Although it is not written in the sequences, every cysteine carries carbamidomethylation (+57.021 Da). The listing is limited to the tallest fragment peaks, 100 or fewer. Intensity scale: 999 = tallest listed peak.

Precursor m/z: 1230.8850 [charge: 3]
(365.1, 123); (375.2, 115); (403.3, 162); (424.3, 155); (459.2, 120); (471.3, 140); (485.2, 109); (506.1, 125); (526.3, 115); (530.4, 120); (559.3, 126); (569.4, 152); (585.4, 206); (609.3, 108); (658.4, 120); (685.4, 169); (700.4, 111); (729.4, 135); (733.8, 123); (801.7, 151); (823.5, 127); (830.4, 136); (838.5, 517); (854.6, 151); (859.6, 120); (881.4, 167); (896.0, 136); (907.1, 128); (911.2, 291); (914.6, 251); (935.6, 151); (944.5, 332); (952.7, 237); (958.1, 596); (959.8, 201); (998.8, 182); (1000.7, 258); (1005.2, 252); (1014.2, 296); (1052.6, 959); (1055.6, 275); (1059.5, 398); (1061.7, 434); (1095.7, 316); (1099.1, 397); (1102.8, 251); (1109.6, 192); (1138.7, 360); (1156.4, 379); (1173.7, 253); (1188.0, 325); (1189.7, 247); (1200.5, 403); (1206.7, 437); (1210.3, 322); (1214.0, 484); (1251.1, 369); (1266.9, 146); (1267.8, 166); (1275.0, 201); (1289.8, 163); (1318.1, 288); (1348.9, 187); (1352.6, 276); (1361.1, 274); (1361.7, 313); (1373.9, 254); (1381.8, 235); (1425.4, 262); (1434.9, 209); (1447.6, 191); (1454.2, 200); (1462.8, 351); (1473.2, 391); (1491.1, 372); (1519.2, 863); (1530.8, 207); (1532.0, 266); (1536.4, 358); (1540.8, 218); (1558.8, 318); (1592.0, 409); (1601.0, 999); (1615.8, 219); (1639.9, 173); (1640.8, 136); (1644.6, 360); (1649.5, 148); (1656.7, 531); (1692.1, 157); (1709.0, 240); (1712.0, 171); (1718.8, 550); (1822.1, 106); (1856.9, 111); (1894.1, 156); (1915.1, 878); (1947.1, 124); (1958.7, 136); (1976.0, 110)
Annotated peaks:
- 658.4: y11 2+
- 1052.6: y17 2+
- 944.5: b17 2+
- 1639.9: b29 2+
- 830.4: b7-H2O
- 1059.5: b9-H2O
- 935.6: b17-H2O 2+ or a8
- 1173.7: y30 3+ or b10-H2O
Candidate: DGQMRFLDNNQGGGPHYYPNNQGIYESQPEHK
Chance of being right: 80%
Observed mass: 3689.633 Da

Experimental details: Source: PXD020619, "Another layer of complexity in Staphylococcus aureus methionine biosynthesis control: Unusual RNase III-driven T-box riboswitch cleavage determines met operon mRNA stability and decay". Source species: Staphylococcus aureus subsp. aureus str. Newman. Experimental condition: strain: Newman; material: cells; medium: chemically defined medium without methionine; treatment: methionine addition after methionine deprivation; dose: 10 mM methionine. The protease used was trypsin. MS2 resolution: low (0.5 m/z tolerance).